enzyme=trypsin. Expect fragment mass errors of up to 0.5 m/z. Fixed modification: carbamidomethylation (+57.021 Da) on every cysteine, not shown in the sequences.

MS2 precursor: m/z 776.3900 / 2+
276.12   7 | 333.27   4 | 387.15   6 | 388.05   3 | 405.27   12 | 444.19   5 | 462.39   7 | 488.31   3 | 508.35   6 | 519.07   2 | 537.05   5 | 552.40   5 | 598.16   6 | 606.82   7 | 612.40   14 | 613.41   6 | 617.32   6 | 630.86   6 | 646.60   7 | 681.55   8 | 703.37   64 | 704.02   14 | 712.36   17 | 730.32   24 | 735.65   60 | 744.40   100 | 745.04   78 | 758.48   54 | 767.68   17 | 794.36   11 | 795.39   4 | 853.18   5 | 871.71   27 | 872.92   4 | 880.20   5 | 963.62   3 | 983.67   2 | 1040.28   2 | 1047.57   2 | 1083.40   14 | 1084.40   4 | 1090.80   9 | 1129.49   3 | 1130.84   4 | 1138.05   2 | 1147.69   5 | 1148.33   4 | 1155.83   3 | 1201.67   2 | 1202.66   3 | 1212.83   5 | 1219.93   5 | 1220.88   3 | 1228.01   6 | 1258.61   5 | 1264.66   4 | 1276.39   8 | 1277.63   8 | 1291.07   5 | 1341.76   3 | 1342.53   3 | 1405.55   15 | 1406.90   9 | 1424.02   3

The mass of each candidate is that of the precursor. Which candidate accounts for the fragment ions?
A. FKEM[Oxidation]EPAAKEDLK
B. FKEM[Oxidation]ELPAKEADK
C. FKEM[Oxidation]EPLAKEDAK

Option B.

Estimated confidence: 0.99
Interpreted peaks:
333.27 → y3
462.39 → y4
758.48 → y7
871.71 → y8
1147.69 → y10
276.12 → b2
405.27 → b3
552.40 → b4
681.55 → b5
794.36 → b6
1090.80 → b9
1405.55 → b12
444.19 → y4-H2O
983.67 → y9-NH3
1129.49 → y10-H2O
1258.61 → y11-H2O
387.15 → b3-H2O
1201.67 → b10-H2O
1202.66 → b10-NH3
767.68 → p-H2O(2+)
795.39 → b6 13C